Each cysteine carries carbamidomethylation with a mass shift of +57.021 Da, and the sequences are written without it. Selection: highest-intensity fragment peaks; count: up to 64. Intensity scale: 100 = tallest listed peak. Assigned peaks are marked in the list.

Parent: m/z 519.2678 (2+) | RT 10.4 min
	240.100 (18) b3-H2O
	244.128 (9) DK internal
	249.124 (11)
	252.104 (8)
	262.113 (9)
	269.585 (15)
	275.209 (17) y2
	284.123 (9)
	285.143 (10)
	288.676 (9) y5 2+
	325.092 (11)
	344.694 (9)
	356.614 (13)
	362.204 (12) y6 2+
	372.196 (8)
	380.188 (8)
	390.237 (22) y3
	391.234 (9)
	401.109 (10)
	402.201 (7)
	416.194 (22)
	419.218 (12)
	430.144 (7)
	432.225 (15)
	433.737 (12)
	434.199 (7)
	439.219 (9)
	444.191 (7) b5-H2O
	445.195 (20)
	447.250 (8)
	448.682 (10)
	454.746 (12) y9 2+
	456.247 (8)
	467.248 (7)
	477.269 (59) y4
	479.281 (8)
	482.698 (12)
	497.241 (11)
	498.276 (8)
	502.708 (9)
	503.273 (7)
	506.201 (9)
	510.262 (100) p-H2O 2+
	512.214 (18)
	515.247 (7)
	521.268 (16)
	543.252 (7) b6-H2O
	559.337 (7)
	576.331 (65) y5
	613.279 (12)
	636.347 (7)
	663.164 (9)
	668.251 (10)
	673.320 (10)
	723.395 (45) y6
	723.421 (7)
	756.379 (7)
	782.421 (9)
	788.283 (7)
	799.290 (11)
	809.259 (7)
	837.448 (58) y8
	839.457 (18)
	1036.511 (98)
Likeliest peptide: EAGGFVSDKK
Confidence: 0.99
Modifications: none | Molecular formula: C45H72N12O16 | Calculated mass: 1036.5189 Da | Precursor error: +2.0 ppm | Backbone bonds with an ion: 7 of 9 | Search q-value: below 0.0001 | Precursor neutral mass: 1036.521 Da | Order taken from the database: none

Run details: The biological material was derived from Brucella abortus. Recorded for this sample: material: cell lysate; extract: Strep-tag affinity pull-down of MpcA (MagStrep XT beads). For digestion, trypsin was used. The measurements were made on timsTOF Pro.